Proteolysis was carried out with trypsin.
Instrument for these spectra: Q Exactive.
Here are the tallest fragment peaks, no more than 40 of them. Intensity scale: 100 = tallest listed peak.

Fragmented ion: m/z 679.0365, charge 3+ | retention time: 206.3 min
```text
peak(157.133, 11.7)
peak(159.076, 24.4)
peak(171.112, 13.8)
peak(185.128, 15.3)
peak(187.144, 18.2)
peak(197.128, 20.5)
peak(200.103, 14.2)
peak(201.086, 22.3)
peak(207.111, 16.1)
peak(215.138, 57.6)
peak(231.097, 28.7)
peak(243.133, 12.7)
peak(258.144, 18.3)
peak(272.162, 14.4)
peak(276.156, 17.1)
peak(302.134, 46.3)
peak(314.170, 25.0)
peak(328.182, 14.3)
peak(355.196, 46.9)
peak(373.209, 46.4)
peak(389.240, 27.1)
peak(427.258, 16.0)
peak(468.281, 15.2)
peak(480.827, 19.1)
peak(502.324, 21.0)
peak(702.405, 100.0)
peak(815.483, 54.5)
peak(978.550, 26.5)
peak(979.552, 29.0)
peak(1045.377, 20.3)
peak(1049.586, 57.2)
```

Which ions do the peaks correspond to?
157.13 internal AI-28 | 159.08 b2 | 185.13 internal AI | 187.14 internal IT-28 | 197.13 internal IT-18 | 200.10 internal AQ | 201.09 internal EA | 215.14 internal IT | 231.10 internal TE | 243.13 internal EL | 258.14 y2-18 | 272.16 b3 | 276.16 y2 | 302.13 internal TEA | 314.17 internal LAE | 355.20 b4-18 | 373.21 b4 | 389.24 y3 | 427.26 internal LAEL | 468.28 b5-18 | 502.32 y4 | 702.41 y6 | 815.48 y7 | 978.55 y8 | 979.55 y8 13C | 1049.59 y9

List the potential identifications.
SAITITEAAQAYLAELLEK - firm, 99%

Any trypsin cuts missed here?
No site was missed.